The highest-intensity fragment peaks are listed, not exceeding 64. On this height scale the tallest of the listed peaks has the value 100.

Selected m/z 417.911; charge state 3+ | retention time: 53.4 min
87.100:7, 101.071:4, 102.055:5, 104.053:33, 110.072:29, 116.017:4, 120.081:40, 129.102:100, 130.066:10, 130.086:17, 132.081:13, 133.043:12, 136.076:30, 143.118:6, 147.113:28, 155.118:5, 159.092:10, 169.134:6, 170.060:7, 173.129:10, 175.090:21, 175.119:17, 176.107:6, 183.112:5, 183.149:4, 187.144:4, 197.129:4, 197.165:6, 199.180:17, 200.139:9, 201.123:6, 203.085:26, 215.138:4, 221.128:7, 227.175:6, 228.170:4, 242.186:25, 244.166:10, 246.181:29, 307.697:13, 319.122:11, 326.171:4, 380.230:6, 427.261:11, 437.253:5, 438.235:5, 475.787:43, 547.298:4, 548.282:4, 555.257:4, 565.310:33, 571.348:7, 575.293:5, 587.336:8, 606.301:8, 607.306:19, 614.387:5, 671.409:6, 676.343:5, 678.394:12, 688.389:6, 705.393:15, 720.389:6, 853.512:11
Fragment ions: 147.113 is y1, 246.181 is y2, 571.348 is y5, 853.512 is y8, 427.261 is y8++, 475.787 is y9++, 203.085 is b2, 129.102 is y1-H2O, 130.086 is y1-NH3, 228.170 is y2-H2O, 437.253 is b9-H2O++, 175.090 is a2, 326.171 is int(PLD), 380.230 is int(PPGK), 104.053 is imm(M)
Best match: MAVPPGKPLDVK [confident, 99%]
Mods: none
Theoretical neutral mass: 1250.7057 Da
Matched intensity: 41%
Protein: Uncharacterized protein (NEMVEDRAFT_v1g236748, A7RYG0)
Protein positions: 478-489
Protein's organism: Nematostella vectensis
Order not shown by the fragments: M1-A2, P5-K7, P8-D10

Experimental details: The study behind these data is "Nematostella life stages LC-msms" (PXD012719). The specimen is from Nematostella vectensis. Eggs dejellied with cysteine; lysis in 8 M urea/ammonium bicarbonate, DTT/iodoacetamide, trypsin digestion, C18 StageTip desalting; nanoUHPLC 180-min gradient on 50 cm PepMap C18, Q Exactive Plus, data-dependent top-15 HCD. The protease here was trypsin. Fragmentation used: HCD.